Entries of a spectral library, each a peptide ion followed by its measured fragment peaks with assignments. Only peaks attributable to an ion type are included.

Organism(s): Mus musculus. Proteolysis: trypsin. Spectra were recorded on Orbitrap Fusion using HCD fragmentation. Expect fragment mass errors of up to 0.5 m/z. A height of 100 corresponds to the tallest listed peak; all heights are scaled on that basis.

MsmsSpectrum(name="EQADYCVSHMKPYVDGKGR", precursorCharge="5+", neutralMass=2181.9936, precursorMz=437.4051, ions=[
    (136.16, 100, "immonium Y"),
    (175.09, 32, "y1"),
    (209.24, 41, "y4(2+)"),
    (232.15, 25, "y2"),
    (240.14, 42, "b2-H2O"),
    (316.17, 8, "y6(2+)"),
    (360.22, 16, "y3"),
    (417.29, 38, "y4"),
    (430.18, 28, "y11(3+)"),
    (446.50, 32, "y8(2+)"),
    (459.10, 42, "y12(3+)"),
    (492.23, 25, "y13(3+)"),
    (510.40, 17, "y9(2+)"),
    (526.50, 40, "y14(3+)"),
    (532.37, 44, "y5"),
    (533.33, 16, "y5 13C"),
    (580.82, 14, "y15(3+)"),
    (614.45, 21, "y6-NH3"),
    (631.39, 23, "y6"),
    (687.74, 15, "y12(2+)"),
    (710.40, 8, "b6"),
    (737.65, 7, "y13(2+)"),
    (789.11, 12, "y14(2+)"),
    (794.45, 11, "y7"),
    (891.52, 34, "y8"),
    (892.52, 18, "y8 13C"),
    (1019.61, 6, "y9"),
    (1150.59, 3, "y10"),
    (1151.58, 3, "y10 13C")
])
P(correct): 99%

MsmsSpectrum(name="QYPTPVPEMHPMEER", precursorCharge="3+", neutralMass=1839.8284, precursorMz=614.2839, ions=[
    (136.15, 16, "immonium Y"),
    (264.11, 55, "a2"),
    (274.15, 19, "b2-H2O"),
    (292.13, 17, "b2"),
    (304.19, 13, "y2"),
    (331.27, 13, "y5(2+)"),
    (372.22, 6, "b3-NH3"),
    (451.45, 7, "y11(3+)"),
    (465.32, 9, "y7(2+)"),
    (473.13, 6, "b4-NH3"),
    (517.53, 7, "y13(3+)"),
    (578.28, 100, "y9(2+)"),
    (608.48, 21, "prec-H2O(3+)"),
    (661.30, 48, "y5"),
    (662.32, 20, "y5 13C"),
    (676.58, 49, "y11(2+)"),
    (726.64, 13, "y12(2+)"),
    (775.56, 22, "y13(2+)"),
    (798.32, 16, "y6"),
    (929.43, 11, "y7"),
    (930.29, 6, "y7 13C"),
    (1025.49, 3, "b9-H2O"),
    (1058.45, 4, "y8"),
    (1059.52, 3, "y8 13C"),
    (1155.48, 80, "y9"),
    (1156.47, 48, "y9 13C"),
    (1351.63, 13, "y11"),
    (1352.64, 7, "y11 13C")
])
P(correct): 99%

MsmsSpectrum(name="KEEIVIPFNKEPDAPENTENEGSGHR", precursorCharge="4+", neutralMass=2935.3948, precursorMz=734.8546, ions=[
    (175.12, 18, "y1"),
    (240.17, 11, "b2-H2O"),
    (257.36, 10, "y5(2+)"),
    (312.37, 7, "y2"),
    (369.17, 9, "y3"),
    (378.80, 8, "y7(2+)"),
    (387.22, 7, "b3"),
    (405.23, 9, "b7(2+)"),
    (443.33, 9, "y8(2+)"),
    (513.21, 35, "y5"),
    (514.24, 10, "y5 13C"),
    (599.34, 32, "b5"),
    (664.59, 43, "b11(2+)"),
    (712.44, 100, "b6"),
    (713.49, 49, "b6 13C"),
    (805.64, 51, "y15(2+)"),
    (885.37, 18, "y8"),
    (976.24, 11, "b17(2+)"),
    (1070.52, 7, "b9"),
    (1100.43, 7, "y10"),
    (1113.21, 17, "y20(2+)"),
    (1326.59, 7, "y12")
])
P(correct): 99%